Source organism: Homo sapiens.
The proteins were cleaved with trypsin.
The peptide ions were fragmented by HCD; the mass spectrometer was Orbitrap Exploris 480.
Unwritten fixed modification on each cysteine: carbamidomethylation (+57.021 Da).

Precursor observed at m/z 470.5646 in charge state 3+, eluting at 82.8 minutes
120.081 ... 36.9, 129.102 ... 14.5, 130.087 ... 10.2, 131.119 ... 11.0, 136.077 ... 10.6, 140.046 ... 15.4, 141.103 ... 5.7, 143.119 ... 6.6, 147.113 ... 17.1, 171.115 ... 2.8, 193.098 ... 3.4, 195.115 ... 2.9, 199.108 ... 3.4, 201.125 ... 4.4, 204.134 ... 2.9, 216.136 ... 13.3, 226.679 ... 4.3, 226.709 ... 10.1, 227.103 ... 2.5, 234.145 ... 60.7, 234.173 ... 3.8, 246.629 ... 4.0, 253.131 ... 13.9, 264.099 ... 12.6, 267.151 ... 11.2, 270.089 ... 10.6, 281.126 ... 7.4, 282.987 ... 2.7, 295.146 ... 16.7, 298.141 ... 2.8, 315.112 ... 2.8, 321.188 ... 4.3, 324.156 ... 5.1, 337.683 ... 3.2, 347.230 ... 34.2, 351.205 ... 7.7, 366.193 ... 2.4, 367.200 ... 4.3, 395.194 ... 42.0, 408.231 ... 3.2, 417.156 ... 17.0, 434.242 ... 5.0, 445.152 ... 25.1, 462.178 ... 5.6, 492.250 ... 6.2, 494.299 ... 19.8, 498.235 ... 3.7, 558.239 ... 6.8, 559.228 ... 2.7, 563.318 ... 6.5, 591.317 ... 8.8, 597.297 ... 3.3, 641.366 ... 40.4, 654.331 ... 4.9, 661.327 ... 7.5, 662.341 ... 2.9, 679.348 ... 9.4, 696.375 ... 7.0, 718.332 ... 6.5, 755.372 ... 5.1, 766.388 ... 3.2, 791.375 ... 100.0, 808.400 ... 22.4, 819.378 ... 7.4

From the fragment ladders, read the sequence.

From precursor m/z 470.5646 and charge 3+, the neutral mass comes to 1408.672 Da.

y series from the C-terminal end, starting value H2O + H+ (19.018):
y1 147.113: +128.095 = K
y2 204.134: +57.021 = G
y3 351.205: +147.071 = F
y4 498.235: +147.030 = M(+15.99)
y6 718.332: +220.097 = a gap that may be G + Y (this step gives no order)
y7 819.378: +101.046 = T
Spacing between the final y ion and MH+: 590.30 = unidentified residues

Here is the b series, read from the N-terminus and starting from a proton (1.007):
b2 195.115: +194.108 = possibly P + P
b3 324.156: +129.041 = E
b4 395.194: +71.038 = A
b5 492.250: +97.056 = P
b6 591.317: +99.067 = V

Result: [gap 194.108]EAPVT[gap 220.097]M[Oxidation]FGK, incomplete where a mass is shown.

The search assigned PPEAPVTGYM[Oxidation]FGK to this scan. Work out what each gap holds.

194.108 Da is PP, whose residues add up to 194.106.
220.097 Da is GY, whose residues add up to 220.085.
The whole peptide comes to 1408.670 Da, against 1408.672 measured.

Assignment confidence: very strong
Matched peaks: 395.194: b4; 120.081: immonium F; 147.113: y1; 129.102: y1-H2O; 136.077: immonium Y; 130.087: y1-NH3; 591.317: b6; 351.205: y3; 819.378: y7; 718.332: y6; 492.250: b5; 324.156: b3; 755.372: y7-CH4SO; 434.242: y4-CH4SO; 654.331: y6-CH4SO; 367.200: a4; 498.235: y4; 204.134: y2; 195.115: b2; 298.141: int PEA